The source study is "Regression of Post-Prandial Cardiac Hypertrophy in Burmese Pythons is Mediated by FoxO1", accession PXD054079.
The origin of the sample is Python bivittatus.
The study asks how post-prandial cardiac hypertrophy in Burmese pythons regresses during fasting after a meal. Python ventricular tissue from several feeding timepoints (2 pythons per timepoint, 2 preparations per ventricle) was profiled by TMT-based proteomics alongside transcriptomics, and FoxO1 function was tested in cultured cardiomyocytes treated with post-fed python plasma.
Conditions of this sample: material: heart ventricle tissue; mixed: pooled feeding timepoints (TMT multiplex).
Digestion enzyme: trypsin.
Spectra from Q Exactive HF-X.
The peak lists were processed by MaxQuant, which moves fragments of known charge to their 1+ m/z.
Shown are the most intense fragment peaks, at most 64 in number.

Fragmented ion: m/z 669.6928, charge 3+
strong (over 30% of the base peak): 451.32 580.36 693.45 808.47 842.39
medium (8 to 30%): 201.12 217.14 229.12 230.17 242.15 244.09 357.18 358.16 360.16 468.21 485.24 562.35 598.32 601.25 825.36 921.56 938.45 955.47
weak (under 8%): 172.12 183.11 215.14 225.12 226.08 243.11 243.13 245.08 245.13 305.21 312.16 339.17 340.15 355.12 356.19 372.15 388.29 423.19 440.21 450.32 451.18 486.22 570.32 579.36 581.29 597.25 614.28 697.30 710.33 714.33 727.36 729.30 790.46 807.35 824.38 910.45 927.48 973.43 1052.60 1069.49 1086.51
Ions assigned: y1 = 451.32, y2 = 580.36, y3 = 693.45, y4 = 808.47, y5 = 921.56, y6 = 1052.60, b2 = 242.15, b3 = 356.19, b4 = 485.24, b5 = 598.32, b6 = 727.36, b7 = 842.39, b8 = 955.47, b9 = 1086.51, y2-H2O = 562.35, y4-H2O = 790.46, b2-NH3 = 225.12, b3-NH3 = 339.17, b4-NH3 = 468.21, b5-NH3 = 581.29, b6-NH3 = 710.33, b7-H2O = 824.38, b7-NH3 = 825.36, b8-NH3 = 938.45, b9-NH3 = 1069.49, a5 = 570.32, a8 = 927.48, internal DI-CO = 201.12, internal EL-CO = 215.14, internal IM-CO = 217.14, internal NE-H2O = 226.08, internal DI = 229.12, internal QN = 243.11, internal EL = 243.13, internal NE = 244.09, internal ED = 245.08, internal IM = 245.13, internal LED-H2O = 340.15, internal NEL = 357.18, internal LED = 358.16, internal DIM = 360.16, internal QNE = 372.15, internal NELE = 486.22, cleaved tag = 305.21
Leading candidate: LQNELEDIMIDLEK(tmtpro) - confident
Error: -0.0 ppm; Share of listed intensity explained: 89%; Bond coverage: 12 of 13; Neutral mass: 2006.057 Da